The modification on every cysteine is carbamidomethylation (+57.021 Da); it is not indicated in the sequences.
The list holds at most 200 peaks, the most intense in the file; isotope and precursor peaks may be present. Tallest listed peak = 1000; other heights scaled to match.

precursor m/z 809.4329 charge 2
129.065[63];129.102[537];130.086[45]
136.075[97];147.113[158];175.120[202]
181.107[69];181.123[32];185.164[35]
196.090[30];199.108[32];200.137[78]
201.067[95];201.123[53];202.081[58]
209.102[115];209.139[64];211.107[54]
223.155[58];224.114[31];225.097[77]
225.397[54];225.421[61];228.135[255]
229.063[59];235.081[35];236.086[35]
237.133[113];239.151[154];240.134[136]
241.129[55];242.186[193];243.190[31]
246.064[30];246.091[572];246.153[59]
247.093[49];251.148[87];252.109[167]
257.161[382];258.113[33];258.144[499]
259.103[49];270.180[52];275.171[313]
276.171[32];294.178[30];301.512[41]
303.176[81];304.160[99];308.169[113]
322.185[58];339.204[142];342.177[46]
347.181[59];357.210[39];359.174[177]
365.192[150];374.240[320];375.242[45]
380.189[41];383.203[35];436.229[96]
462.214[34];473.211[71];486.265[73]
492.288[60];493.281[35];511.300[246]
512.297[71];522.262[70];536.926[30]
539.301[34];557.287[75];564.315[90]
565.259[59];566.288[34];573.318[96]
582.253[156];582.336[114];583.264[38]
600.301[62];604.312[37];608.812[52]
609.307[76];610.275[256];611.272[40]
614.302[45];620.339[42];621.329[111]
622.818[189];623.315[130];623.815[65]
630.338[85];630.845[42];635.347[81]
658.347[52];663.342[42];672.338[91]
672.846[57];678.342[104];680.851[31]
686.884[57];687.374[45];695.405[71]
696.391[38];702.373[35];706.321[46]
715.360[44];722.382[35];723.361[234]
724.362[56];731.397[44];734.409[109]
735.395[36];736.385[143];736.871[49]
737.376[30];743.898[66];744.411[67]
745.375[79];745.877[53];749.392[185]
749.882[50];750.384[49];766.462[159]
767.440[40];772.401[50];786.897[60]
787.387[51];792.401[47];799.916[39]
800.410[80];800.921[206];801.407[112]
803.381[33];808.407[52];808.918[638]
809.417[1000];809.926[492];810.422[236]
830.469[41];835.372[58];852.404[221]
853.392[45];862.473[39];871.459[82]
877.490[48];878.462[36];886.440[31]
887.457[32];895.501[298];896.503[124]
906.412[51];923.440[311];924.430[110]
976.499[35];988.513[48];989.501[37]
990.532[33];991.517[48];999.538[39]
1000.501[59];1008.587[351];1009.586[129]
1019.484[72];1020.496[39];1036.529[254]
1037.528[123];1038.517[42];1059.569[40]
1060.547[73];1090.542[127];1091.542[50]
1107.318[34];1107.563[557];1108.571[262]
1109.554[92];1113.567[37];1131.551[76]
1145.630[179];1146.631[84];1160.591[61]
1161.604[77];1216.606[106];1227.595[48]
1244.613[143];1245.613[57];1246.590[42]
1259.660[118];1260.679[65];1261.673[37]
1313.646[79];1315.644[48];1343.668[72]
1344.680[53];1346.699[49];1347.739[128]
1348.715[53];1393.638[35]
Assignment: MNLNHLEAIAHVQK 99%
Error: +3.4 ppm; Matched intensity: 54%; Protein's organism: Streptomyces peucetius; Neutral mass: 1616.851 Da; Residues whose order the peaks leave open: none
Fragment assignments:
b2 246.091
b10 1107.563
y1-H2O 129.102
y2-NH3 258.144
y2-H2O 257.161
y9 1008.587
y3 374.240
y2 275.171
b8 923.440
y8 895.501
b10 isotope 1108.571
b5 610.275
internal NL 228.135
b9 1036.529
y4 511.300
b6 723.361
b7 852.404
precursor-NH3 2+ 800.921
b11 2+ 622.818
y10 1145.630
b3 359.174
internal NH 252.109
y7 766.462
y1 147.113
internal LNH 365.192
b11 1244.613
b13 2+ 736.385
b11 2+ isotope 623.315
y9 isotope 1009.586
b10-NH3 1090.542
y8 isotope 896.503
b9 isotope 1037.528
internal AH 209.102
y5 582.336
internal AHV 308.169
internal HV 237.133
y11-H2O 2+ 621.329
y10 2+ 573.318
internal AHVQ 436.229
b12 2+ 672.338
y10-H2O 2+ 564.315
internal HL 251.148
y11 2+ 630.338
y10 isotope 1146.631
precursor-H2O 2+ 800.410
internal NL-CO 200.137
b9-NH3 1019.484
b12 1343.668
b4 473.211
internal AH-CO 181.107
y13 2+ 743.898
b11 2+ 2nd isotope 623.815
internal HV-CO 209.139
b2-NH3 229.063
b7-NH3 835.372
internal IAH 322.185
internal HL-CO 223.155
b12 2+ isotope 672.846
b11 isotope 1245.613
y12 2+ 686.884
b6 isotope 724.362
b12 isotope 1344.680
b8-NH3 906.412
b10-NH3 isotope 1091.542
b2 isotope 247.093
b11-NH3 1227.595
y8-H2O 877.490
internal NLN 342.177
b6-NH3 706.321
y3 isotope 375.242
b11-NH3 2+ 614.302
y1-NH3 130.086
y11 2+ isotope 630.845
b12-H2O 2+ 663.342
y3-NH3 357.210
y8-NH3 878.462
y13-NH3 2+ 735.395
internal NH-CO 224.114

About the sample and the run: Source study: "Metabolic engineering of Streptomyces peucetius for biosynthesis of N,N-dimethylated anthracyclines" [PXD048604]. Species sampled: Streptomyces peucetius subsp. caesius. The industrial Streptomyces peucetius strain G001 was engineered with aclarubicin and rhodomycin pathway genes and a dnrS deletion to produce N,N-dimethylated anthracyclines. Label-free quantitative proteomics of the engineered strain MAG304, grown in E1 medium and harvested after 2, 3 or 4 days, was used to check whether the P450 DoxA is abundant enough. Biomass lysed in SDS buffer, chloroform-methanol precipitation, RapiGest, DTT/iodoacetamide, trypsin digestion, StageTip C18 desalting; nanoLC (HSS T3 C18) on Q Exactive HF, positive DDA, MaxQuant LFQ. Proteolysis: trypsin. The peptide ions were fragmented by HCD; the mass spectrometer was Q Exactive HF.